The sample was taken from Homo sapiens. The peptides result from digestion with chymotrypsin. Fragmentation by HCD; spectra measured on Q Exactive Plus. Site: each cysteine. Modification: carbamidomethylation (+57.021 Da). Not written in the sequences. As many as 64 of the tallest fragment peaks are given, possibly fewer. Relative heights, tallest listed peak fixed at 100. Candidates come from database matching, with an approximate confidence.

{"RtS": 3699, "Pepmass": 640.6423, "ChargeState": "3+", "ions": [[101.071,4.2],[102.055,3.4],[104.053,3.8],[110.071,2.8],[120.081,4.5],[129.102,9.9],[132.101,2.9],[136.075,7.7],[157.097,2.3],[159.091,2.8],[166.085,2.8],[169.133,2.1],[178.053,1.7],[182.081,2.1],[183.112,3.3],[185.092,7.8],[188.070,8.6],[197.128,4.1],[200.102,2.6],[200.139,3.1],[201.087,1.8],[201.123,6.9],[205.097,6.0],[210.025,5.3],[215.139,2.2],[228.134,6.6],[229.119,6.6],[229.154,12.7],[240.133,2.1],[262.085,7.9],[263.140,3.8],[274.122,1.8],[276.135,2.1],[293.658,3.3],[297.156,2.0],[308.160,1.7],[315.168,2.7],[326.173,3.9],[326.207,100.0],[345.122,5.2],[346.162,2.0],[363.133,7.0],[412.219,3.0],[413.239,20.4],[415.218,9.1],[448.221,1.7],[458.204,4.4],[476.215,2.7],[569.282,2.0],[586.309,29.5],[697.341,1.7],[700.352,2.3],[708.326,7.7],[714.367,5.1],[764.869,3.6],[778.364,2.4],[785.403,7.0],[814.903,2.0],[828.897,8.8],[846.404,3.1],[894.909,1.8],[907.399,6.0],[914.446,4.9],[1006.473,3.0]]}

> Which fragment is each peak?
{"101.07": "immonium Q", "102.06": "immonium E", "136.08": "immonium Y", "159.09": "immonium W", "201.12": "a2", "205.10": "y1", "229.12": "b2", "293.66": "y4++", "297.16": "int AQP", "569.28": "y4-NH3", "586.31": "y4", "697.34": "y5-NH3", "700.35": "y11++", "714.37": "y5", "764.87": "y12++", "778.36": "b6", "785.40": "y6", "846.40": "y13++", "894.91": "y14-H2O++", "907.40": "b7", "914.45": "y7", "1006.47": "b8"}

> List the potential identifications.
LDYEKEEVEAQPRQW - 99%

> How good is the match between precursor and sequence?
Theoretical m/z = 640.6426, thus error = -0.5 ppm.